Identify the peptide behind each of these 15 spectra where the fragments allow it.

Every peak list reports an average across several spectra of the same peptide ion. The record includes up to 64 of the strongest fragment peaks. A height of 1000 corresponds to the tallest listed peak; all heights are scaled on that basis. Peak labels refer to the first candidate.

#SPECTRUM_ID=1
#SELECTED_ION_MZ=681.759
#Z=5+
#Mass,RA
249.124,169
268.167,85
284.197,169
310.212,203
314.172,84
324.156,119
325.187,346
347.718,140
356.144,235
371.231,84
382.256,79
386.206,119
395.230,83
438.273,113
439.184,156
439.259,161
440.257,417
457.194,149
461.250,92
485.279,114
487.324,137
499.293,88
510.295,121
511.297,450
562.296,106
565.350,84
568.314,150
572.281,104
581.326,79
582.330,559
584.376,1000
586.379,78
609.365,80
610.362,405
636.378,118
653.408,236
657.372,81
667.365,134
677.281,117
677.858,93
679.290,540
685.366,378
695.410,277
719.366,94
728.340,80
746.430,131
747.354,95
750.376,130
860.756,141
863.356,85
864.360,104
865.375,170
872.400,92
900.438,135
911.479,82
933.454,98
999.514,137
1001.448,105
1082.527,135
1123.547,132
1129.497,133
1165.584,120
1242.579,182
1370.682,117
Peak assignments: 487.32 y(4), 584.38 y(5) +P, 499.29 y(9)++, 872.40 b(6), 1001.45 b(7) +E, 1129.50 b(9) +AG, 1242.58 b(10) +I, 1370.68 b(11) +K, 860.76 b(22)+++, 695.41 y(6)-NH3, 1082.53 b(18)-H2O++, 325.19 int. PNL, 438.27 int. PNLL
Peptide call: YFREEFEAGIKQPFSNTHLIN(+0.98)GIQPNLLK
Estimated probability: 0.75
Alternative assignments: YFREEFEAGIKQPFSN(+0.98)THLINGIQPNLLK, 0.10
These differ only in where the modification sits.
Organism: Escherichia coli

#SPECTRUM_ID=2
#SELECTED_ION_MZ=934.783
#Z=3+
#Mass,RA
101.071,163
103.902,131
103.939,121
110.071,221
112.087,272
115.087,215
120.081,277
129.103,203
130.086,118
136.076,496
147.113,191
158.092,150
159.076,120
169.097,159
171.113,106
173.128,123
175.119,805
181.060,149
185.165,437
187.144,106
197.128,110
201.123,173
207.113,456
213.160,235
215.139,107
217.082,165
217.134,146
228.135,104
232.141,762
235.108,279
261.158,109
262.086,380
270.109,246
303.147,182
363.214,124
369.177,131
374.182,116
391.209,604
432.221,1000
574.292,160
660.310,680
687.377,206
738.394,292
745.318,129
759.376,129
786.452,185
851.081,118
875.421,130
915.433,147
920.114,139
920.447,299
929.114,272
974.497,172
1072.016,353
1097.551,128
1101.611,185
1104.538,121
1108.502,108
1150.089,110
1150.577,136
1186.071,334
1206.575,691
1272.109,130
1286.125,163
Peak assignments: 175.12 y(1) +R, 232.14 y(2) +G, 432.22 y(4) +AE, 875.42 y(8), 974.50 y(9) +V, 915.43 y(17)++, 1072.02 y(20)++ +VLT, 1206.58 y(23)++ +PGD, 235.11 b(2) +AY, 391.21 b(3) +R, 660.31 b(6) +PGD, 759.38 b(7) +V, 1186.07 b(22)++, 1286.13 b(24)++ +AE, 158.09 y(1)-NH3, 745.32 y(7)-NH3, 1108.50 y(10)-NH3, 374.18 b(3)-NH3, 207.11 a(2), 363.21 a(3), 929.11 prec-NH3+++, 173.13 int. TV-CO, 185.17 int. VL-CO, 187.14 int. LT-CO, 197.13 int. LT-H2O, 201.12 int. TV, 213.16 int. VL, 215.14 int. LT, 217.08 int. TD, 228.14 int. LN, 270.11 int. PGD, 369.18 int. PGDV, 101.07 immonium Q, 112.09 immonium R-NH3, 136.08 immonium Y
Peptide call: AYRPGDVLTTMSGQTVEVLNTDAEGR with a sodium ion in place of a proton (+21.982 Da) (unlocalised)
Estimated probability: 0.90
Organism: Escherichia coli

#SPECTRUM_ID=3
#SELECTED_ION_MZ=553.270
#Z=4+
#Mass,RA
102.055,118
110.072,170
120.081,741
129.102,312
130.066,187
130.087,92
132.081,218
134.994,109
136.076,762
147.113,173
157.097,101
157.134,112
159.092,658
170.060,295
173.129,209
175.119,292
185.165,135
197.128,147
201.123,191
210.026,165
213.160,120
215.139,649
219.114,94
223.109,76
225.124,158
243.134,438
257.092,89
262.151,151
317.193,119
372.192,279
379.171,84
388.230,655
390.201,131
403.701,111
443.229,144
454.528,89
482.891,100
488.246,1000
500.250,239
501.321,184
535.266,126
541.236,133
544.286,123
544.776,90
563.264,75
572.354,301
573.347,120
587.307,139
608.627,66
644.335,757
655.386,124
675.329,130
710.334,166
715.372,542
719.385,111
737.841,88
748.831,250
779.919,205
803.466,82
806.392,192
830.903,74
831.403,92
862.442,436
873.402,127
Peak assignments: 175.12 y(1) +R, 317.19 y(3) +AA, 388.23 y(4) +A, 501.32 y(5) +I, 572.35 y(6) +A, 719.39 y(7) +M(+15.99), 608.63 y(17)+++, 675.33 y(19)+++ +SL, 655.39 y(7)-CH4SO, 737.84 b(13)-NH3++, 102.06 immonium E, 110.07 immonium H, 159.09 immonium W, 573.35 y(6) isotope
Peptide call: WSLVGEHNM(+15.99)HNGLM(+15.99)AIAAAR
Estimated probability: 0.90
PTMs: oxidation on M9 and oxidation on M14; Theoretical neutral mass: 2209.0521 Da; Bond coverage: 8 of 19; Organism: Escherichia coli

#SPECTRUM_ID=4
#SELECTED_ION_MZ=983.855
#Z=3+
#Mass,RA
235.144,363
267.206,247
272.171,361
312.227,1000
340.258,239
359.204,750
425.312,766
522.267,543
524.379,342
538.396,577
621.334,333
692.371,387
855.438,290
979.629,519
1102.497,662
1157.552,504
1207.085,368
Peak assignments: 272.17 y(2) +PR, 359.20 y(3) +S, 522.27 y(4) +Y, 621.33 y(5) +V, 692.37 y(6) +A, 855.44 y(7) +Y, 1102.50 y(9) +SC(+57.02), 312.23 b(3) +VVI, 425.31 b(4) +L, 538.40 b(5) +L, 979.63 b(9), 340.26 int. ILL
Peptide call: VVILLVGERPGLGQSESLSC(+57.02)YAVYSPR
Estimated probability: 0.90
PTMs: carbamidomethylation on C20; Theoretical neutral mass: 2948.5430 Da; Bond coverage: 11 of 26; Organism: Escherichia coli

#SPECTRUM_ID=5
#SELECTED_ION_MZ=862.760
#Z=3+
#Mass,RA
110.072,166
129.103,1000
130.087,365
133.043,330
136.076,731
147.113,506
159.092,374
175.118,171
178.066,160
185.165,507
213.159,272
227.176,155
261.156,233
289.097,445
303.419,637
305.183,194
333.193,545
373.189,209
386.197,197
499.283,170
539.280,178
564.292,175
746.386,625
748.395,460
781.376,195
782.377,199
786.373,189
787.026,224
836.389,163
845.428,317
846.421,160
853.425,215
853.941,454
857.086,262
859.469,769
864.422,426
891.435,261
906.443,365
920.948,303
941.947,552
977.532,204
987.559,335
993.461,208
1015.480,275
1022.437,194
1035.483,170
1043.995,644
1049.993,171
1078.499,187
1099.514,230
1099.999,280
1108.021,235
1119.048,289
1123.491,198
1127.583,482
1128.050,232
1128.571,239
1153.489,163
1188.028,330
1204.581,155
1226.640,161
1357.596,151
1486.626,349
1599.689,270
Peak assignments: 147.11 y(1) +K, 333.19 y(2) +W, 746.39 y(6), 859.47 y(7) +L, 987.56 y(8) +K, 1022.44 b(8), 1123.49 b(9) +T, 1357.60 b(11) +YA, 1486.63 b(12) +E, 1599.69 b(13) +L, 864.42 b(14)++ +K, 920.95 b(15)++ +L, 129.10 y(1)-H2O, 130.09 y(1)-NH3, 1119.05 b(19)-NH3++, 857.09 prec-NH3+++, 133.04 immonium C(cam), 136.08 immonium Y, 159.09 immonium W
Peptide call: YRLGNEC(+57.02)ETYAELKLGQEVWK
Estimated probability: 0.90
PTMs: carbamidomethylation on C7; Theoretical neutral mass: 2585.2584 Da; Bond coverage: 9 of 20; Organism: Escherichia coli

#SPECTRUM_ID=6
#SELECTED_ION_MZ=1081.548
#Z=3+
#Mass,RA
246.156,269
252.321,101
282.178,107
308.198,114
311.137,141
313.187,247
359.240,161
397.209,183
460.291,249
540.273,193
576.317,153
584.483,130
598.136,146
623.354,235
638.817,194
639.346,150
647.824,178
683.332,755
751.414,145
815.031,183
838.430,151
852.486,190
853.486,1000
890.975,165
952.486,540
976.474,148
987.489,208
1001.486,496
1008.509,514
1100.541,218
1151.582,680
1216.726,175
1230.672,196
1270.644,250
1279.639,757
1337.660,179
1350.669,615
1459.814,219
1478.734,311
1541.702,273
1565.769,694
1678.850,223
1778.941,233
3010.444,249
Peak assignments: 246.16 y(2) +AR, 359.24 y(3) +L, 460.29 y(4) +T, 623.35 y(5) +Y, 751.41 y(6) +Q, 838.43 y(7) +S, 952.49 y(8) +N, 1151.58 y(10) +AQ, 1279.64 y(11) +Q, 1350.67 y(12) +A, 1478.73 y(13) +Q, 1565.77 y(14) +S, 1678.85 y(15) +L, 313.19 b(3) +VVN, 1008.51 b(10), 282.18 int. PIA, 397.21 int. DPIA
Peptide call: VVNPSDDPIAASQ(+0.98)AVVLSQAQAQNSQYTLAR
Estimated probability: 0.95
PTMs: deamidation on Q13; Theoretical neutral mass: 3241.6215 Da; Bond coverage: 15 of 30; Organism: Escherichia coli

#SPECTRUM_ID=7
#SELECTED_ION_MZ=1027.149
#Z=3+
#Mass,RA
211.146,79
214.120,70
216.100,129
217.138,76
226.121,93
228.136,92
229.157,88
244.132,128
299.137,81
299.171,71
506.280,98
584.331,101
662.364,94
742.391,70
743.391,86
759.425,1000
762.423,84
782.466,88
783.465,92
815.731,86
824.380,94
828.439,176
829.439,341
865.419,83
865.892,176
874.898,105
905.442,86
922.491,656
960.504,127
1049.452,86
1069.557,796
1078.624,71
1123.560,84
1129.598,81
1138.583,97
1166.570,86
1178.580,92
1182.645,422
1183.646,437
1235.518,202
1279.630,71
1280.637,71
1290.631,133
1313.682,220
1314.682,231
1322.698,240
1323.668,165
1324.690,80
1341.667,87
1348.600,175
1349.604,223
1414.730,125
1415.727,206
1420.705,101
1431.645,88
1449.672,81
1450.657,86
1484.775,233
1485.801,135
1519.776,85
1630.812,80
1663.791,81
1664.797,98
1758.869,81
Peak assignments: 506.28 y(4), 662.36 y(6) +GV, 759.43 y(7) +P, 922.49 y(8) +Y, 1069.56 y(9) +F, 1182.65 y(10) +L, 1313.68 y(11) +M, 1414.73 y(12) +T, 1630.81 y(14) +N(+0.98)T, 1049.45 b(8), 1235.52 b(10) +GE, 1348.60 b(11) +I, 1449.67 b(12) +T, 742.39 y(7)-NH3, 1431.65 b(12)-H2O, 874.90 b(15)-H2O++, 1183.65 y(10) isotope, 1314.68 y(11) isotope, 1349.60 b(11) isotope, 1415.73 y(12) isotope, 1450.66 b(12) isotope
Peptide call: WSFDHFTQGEITN(+0.98)TTMLFYPGVMISR
Estimated probability: 0.90
PTMs: deamidation on N13; Theoretical neutral mass: 3078.4256 Da; Bond coverage: 12 of 25

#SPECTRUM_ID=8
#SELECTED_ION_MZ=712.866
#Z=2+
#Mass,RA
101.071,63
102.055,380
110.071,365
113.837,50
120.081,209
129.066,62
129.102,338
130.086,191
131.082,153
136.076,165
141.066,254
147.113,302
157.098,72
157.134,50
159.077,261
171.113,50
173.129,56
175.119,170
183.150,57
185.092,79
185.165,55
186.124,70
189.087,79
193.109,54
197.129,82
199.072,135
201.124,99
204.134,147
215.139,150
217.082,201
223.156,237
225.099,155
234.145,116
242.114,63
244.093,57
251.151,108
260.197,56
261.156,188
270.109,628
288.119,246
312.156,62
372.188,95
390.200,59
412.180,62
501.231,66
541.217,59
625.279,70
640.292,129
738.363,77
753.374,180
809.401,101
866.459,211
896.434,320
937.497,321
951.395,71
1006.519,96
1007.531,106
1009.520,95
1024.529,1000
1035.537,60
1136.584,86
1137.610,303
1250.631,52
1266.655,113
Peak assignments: 147.11 y(1) +K, 204.13 y(2) +G, 261.16 y(3) +G, 412.18 y(4) +E(+21.98), 640.29 y(6) +VE, 753.37 y(7) +I, 866.46 y(8) +L, 937.50 y(9) +A, 1024.53 y(10) +S, 1137.61 y(11) +I, 1266.66 y(12) +E, 159.08 b(2) +AS, 288.12 b(3) +E, 129.10 y(1)-H2O, 130.09 y(1)-NH3, 186.12 y(2)-H2O, 1006.52 y(10)-H2O, 141.07 b(2)-H2O, 270.11 b(3)-H2O, 131.08 a(2), 173.13 int. IS-CO, 189.09 int. SE-CO, 199.07 int. SE-H2O, 201.12 int. IS, 217.08 int. SE, 102.06 immonium E, 1007.53 y(10)-H2O isotope
Peptide call: ASEISALIVEEGGK and a sodium ion in place of a proton (+21.982 Da), position not fixed by the fragments
Estimated probability: 0.99
Organism: Escherichia coli

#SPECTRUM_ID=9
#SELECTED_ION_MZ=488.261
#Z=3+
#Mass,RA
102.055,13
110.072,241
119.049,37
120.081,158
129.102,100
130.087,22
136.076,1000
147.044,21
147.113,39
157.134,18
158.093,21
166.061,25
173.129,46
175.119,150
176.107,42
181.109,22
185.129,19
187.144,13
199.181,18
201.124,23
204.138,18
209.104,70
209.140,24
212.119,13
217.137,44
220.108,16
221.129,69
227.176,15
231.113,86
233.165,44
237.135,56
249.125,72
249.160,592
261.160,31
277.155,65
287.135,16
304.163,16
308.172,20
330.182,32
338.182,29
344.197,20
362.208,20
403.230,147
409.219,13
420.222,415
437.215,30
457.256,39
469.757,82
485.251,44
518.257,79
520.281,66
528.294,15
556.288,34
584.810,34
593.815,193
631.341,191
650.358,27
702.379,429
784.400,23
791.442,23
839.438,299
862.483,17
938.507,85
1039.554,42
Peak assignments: 175.12 y(1) +R, 304.16 y(2) +E, 403.23 y(3) +V, 518.26 y(4) +D, 631.34 y(5) +L, 702.38 y(6) +A, 839.44 y(7) +H, 420.22 y(7)++, 938.51 y(8) +V, 469.76 y(8)++, 1039.55 y(9) +T, 520.28 y(9)++, 593.82 y(10)++ +F, 650.36 y(11)++ +I, 277.16 b(2) +YI, 158.09 y(1)-NH3, 287.14 y(2)-NH3, 584.81 y(10)-H2O++, 249.16 a(2), 157.13 int. AL-CO, 173.13 int. TV-CO, 181.11 int. HA-CO, 185.13 int. AL, 201.12 int. TV, 209.10 int. HA, 209.14 int. VH-CO, 221.13 int. FT-CO, 231.11 int. FT-H2O, 233.17 int. IF-CO, 237.14 int. VH, 249.13 int. FT, 261.16 int. IF, 308.17 int. VHA, 338.18 int. TVH, 344.20 int. IFT-H2O, 362.21 int. IFT, 409.22 int. TVHA, 437.22 int. HALD, 485.25 int. FTVH, 102.06 immonium E, 110.07 immonium H, 120.08 immonium F, 136.08 immonium Y
Peptide call: YIFTVHALDVER
Estimated probability: 0.99
PTMs: none; Theoretical neutral mass: 1461.7616 Da; Bond coverage: 11 of 11

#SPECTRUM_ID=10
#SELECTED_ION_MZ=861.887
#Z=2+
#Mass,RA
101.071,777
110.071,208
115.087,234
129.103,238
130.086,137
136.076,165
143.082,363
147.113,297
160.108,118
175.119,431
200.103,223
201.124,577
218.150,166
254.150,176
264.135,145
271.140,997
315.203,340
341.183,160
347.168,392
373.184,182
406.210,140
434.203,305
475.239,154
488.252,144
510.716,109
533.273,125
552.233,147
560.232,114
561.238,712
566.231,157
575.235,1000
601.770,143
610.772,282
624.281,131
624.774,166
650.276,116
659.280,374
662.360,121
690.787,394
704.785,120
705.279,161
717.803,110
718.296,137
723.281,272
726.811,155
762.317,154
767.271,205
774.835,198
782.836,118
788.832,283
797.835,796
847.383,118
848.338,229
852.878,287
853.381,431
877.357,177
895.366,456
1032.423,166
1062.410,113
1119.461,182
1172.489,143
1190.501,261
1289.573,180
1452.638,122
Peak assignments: 147.11 y(1) +K, 218.15 y(2) +A, 315.20 y(3) +P, 475.24 y(4) +C(+57.02), 895.37 y(8), 1032.42 y(9) +H, 1119.46 y(10) +S, 560.23 y(10)++, 1190.50 y(11) +A, 1289.57 y(12) +V, 1452.64 y(13) +Y, 726.81 y(13)++, 143.08 b(2) +AA, 271.14 b(3) +Q, 434.20 b(4) +Y, 533.27 b(5) +V, 575.24 b(11)++, 624.77 b(12)++ +V, 704.79 b(13)++ +C(+57.02), 788.83 b(15)++ +PA, 129.10 y(1)-H2O, 130.09 y(1)-NH3, 201.12 y(2)-NH3, 723.28 y(6)-H2O, 877.36 y(8)-H2O, 1172.49 y(11)-H2O, 566.23 b(11)-H2O++, 115.09 a(2), 406.21 a(4), 852.88 prec-H2O++, 853.38 prec-NH3++, 200.10 int. AQ, 101.07 immonium Q, 110.07 immonium H, 136.08 immonium Y, 705.28 b(13)++ isotope
Peptide call: AAQYVASHPGEVC(+57.02)PAK with a potassium ion in place of a proton (+37.956 Da) (unlocalised)
Estimated probability: 0.99
Organism: Escherichia coli

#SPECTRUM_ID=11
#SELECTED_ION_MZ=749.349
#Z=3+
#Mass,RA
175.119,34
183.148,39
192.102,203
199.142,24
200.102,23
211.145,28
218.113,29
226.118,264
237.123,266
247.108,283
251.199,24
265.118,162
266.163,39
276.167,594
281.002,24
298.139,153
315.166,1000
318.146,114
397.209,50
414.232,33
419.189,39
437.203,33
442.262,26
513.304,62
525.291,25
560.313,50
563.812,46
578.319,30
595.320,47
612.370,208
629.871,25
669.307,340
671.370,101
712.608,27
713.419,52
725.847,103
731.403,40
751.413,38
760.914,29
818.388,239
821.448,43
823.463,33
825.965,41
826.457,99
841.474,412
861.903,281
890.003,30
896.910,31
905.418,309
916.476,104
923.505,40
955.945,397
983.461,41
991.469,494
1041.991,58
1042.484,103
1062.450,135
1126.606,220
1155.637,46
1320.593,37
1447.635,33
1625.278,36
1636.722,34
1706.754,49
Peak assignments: 175.12 y(1) +R, 276.17 y(2) +T, 669.31 y(12)++, 725.85 y(13)++ +L, 818.39 y(15)++ +GQ, 861.90 y(16)++ +S, 905.42 y(17)++ +S, 955.95 y(18)++ +T, 991.47 y(19)++ +A, 1041.99 y(20)++ +T, 265.12 b(2) +YT, 437.20 b(4) +AT, 1320.59 y(12)-NH3, 896.91 y(17)-NH3++, 247.11 b(2)-H2O, 318.15 b(3)-H2O, 419.19 b(4)-H2O, 237.12 a(2), 183.15 int. LP-CO, 211.15 int. LP, 1042.48 y(20)++ isotope
Peptide call: YTATSSGQLPSGSSPYDRDTR
Estimated probability: 0.99
PTMs: none; Theoretical neutral mass: 2245.0247 Da; Bond coverage: 10 of 20; Organism: Escherichia coli

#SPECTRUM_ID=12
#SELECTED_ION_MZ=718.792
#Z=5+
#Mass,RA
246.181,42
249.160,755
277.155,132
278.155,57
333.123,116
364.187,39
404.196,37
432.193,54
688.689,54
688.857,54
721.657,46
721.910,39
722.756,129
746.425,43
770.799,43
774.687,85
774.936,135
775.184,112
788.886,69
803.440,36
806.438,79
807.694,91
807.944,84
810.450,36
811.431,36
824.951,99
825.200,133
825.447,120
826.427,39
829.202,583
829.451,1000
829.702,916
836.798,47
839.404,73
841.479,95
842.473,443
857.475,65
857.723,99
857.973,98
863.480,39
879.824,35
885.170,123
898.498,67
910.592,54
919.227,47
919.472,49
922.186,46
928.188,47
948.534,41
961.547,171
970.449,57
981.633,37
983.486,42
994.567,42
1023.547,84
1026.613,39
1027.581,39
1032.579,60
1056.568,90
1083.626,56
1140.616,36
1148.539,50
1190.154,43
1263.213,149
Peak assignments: 246.18 y(2) +VK, 910.59 y(8), 981.63 y(9) +A, 1026.61 y(18)++, 1083.63 y(19)++ +N, 722.76 y(19)+++, 1263.21 y(22)++ +PFD, 842.47 y(22)+++, 885.17 y(23)+++ +K, 961.55 y(25)+++ +TQ, 994.57 y(26)+++ +V, 1032.58 y(27)+++ +N, 277.16 b(2) +YI, 364.19 b(3) +S, 249.16 a(2), 333.12 int. SMN, 432.19 int. SMNV, 278.16 b(2) isotope
Peptide call: YISMNVTQKPFDNPKVREALNYAINRPALVK
Estimated probability: 0.90
PTMs: none; Theoretical neutral mass: 3588.9239 Da; Bond coverage: 12 of 30; Organism: Escherichia coli

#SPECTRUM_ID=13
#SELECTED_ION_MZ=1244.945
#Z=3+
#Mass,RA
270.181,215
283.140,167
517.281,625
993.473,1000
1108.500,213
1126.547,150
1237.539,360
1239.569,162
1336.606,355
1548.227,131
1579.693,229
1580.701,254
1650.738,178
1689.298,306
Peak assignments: 517.28 y(5), 993.47 y(9), 1108.50 y(10) +D, 1237.54 y(11) +E, 1336.61 y(12) +V, 1579.69 y(14) +GW, 1650.74 y(15) +A, 270.18 b(3) +VVA, 283.14 int. PGQ, 1580.70 y(14) isotope
Peptide call: VVASPGQGQQFEIQASKVEVAGWVEDPDTYPMAAK
Estimated probability: 0.55

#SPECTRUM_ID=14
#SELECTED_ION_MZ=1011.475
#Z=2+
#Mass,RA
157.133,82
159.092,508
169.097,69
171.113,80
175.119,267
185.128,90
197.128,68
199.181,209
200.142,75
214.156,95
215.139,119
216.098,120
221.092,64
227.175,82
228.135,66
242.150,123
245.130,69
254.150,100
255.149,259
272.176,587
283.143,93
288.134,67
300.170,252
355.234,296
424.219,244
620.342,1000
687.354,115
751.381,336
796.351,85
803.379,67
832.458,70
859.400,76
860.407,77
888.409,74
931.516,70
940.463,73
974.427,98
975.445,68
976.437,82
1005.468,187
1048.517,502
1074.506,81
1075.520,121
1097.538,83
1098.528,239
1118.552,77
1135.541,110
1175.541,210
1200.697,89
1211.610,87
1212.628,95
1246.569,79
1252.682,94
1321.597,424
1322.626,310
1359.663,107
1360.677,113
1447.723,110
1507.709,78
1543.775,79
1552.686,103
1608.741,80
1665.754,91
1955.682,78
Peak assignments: 424.22 y(4), 620.34 y(6) +PV, 751.38 y(7) +M, 1048.52 y(10) +PAE, 1135.54 y(11) +S, 1321.60 y(13) +GE, 1507.71 y(14) +W, 1608.74 y(15) +T, 300.17 b(2) +WI, 974.43 b(8), 1246.57 y(12)-H2O, 796.35 y(15)-NH3++, 272.18 a(2), 169.10 int. PA, 197.13 int. PV, 200.14 int. IN-CO, 216.10 int. NT, 221.09 int. GY, 228.14 int. IN, 254.15 int. PVG, 288.13 int. TW, 159.09 immonium W, 975.45 b(8) isotope, 976.44 b(8) 2nd isotope
Peptide call: WINTWGESPAEMPVGGYK
Estimated probability: 0.99
PTMs: none; Theoretical neutral mass: 2020.9353 Da; Bond coverage: 9 of 17; Organism: Escherichia coli

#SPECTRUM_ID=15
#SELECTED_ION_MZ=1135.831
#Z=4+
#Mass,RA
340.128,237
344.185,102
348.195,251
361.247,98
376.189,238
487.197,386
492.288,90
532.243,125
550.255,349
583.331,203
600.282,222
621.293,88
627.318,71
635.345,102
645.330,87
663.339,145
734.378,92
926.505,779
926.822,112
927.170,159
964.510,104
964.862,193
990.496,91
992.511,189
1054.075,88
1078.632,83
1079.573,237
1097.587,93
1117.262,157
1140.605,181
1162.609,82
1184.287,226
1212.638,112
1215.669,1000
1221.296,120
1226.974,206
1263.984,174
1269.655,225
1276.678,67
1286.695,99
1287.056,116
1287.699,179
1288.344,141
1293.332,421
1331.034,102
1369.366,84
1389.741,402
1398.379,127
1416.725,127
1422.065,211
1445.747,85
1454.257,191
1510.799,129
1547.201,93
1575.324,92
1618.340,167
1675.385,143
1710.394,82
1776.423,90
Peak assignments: 361.25 y(3) +ITK, 492.29 y(4) +M, 1054.08 y(18)++, 1097.59 y(19)++ +S, 1212.64 y(21)++ +TE, 1276.68 y(22)++ +K, 1389.74 y(24)++ +PE, 926.82 y(24)+++, 1454.26 y(25)++ +E, 1510.80 y(26)++ +I, 1618.34 y(28)++ +SQ, 1710.39 y(30)++ +AL, 1140.61 y(30)+++, 1184.29 y(31)+++ +M, 1226.97 y(32)+++ +Q, 1269.66 y(33)+++ +Q, 1293.33 y(34)+++ +A, 1331.03 y(35)+++ +I, 1369.37 y(36)+++ +D, 1398.38 y(37)+++ +S, 1422.07 y(38)+++ +A, 348.20 b(3) +YIA, 550.26 b(5) +SD, 663.34 b(6) +I, 734.38 b(7) +A, 990.50 b(9) +QQ, 1445.75 y(25)-NH3++, 532.24 b(5)-H2O, 645.33 b(6)-H2O, 635.35 a(6), 927.17 y(24)+++ isotope
Peptide call: YIASDIAQQMALSQIEPEKTESPFASLSERELQIMLMITK
Estimated probability: 0.90
PTMs: none; Theoretical neutral mass: 4539.2951 Da; Bond coverage: 19 of 39; Organism: Escherichia coli

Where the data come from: Sample species: Escherichia coli. Fragment ions were generated by HCD.